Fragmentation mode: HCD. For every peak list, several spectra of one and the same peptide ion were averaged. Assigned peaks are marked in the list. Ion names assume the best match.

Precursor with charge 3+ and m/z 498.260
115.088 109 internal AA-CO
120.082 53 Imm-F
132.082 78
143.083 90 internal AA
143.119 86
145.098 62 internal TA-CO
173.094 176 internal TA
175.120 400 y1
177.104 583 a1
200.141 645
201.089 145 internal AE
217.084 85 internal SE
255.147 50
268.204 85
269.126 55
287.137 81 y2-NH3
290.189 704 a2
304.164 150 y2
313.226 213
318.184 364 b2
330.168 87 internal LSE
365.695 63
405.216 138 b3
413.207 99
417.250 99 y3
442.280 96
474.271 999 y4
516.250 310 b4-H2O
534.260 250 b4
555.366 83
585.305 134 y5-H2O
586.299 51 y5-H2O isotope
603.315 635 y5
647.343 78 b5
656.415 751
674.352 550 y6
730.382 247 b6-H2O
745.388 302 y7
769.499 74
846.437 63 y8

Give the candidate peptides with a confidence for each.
{"[Carbamidomethyl]-FLSELTAAEGLER": 0.99}